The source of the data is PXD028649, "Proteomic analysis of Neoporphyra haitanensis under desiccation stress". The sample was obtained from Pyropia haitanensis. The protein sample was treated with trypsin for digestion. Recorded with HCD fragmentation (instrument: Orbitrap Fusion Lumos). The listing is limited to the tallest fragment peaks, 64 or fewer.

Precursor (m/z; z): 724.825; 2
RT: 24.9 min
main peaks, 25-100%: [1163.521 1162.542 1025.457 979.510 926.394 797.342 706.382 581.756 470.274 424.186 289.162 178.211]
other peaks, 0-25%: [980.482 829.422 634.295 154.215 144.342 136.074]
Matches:
1. NTAHVEYETDNR (confidence 0.90)
Modified residues: none
Monoisotopic mass: 1447.6328 Da
Matched intensity: 56%
Backbone bonds with an ion: 5 of 11
Measured neutral mass: 1447.635 Da
Termini: one end was not made by the enzyme
Peak assignments: 136.074 immonium Y | 289.162 y2 | 424.186 b4 | 581.756 y9++ | 634.295 b6-H2O | 797.342 y6 | 926.394 y7 | 1025.457 y8